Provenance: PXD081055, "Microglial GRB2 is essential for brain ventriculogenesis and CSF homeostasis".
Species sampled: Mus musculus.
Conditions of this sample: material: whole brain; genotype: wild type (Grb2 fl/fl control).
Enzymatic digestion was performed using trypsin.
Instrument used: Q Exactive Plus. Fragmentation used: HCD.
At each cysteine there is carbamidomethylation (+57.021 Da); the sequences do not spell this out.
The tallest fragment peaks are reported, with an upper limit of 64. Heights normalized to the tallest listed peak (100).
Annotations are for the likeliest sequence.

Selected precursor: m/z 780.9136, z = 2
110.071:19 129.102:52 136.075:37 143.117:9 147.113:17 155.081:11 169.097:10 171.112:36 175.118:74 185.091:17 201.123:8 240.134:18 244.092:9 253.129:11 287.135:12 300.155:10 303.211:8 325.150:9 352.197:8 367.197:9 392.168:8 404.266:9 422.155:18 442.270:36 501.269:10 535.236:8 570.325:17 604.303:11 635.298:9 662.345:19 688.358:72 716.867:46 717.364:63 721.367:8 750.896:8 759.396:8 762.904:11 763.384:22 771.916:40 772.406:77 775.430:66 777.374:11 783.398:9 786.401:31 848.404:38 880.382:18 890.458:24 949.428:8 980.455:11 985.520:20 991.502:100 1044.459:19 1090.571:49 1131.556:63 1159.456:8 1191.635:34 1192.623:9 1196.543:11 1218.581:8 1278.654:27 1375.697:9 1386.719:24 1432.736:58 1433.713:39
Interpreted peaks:
y8: 991.502
prec-NH3 2+: 772.406
y1: 175.118
y12 2+: 688.358
y6: 775.430
y13 2+ isotope: 717.364
y13: 1432.736
y9: 1090.571
y13 2+: 716.867
prec-H2O 2+: 771.916
y10: 1191.635
b8: 786.401
y11: 1278.654
b13: 1386.719
y7: 890.458
y5: 662.345
b6: 570.325
internal PS: 185.091
internal GP: 155.081
b2-NH3: 169.097
y3: 404.266
y12: 1375.697
internal TV: 201.123
b4-H2O: 352.197
y2: 303.211
Possible sequences:
1) KGPSTVTDLEETKR | almost certain
Precursor mass error: -1.8 ppm
Share of listed intensity explained: 57%
Protein match: AP-2 complex subunit alpha-2 (Ap2a2, P17427)
Residues: 619-632
Protein's organism: Mus musculus
Measured neutral mass: 1559.813 Da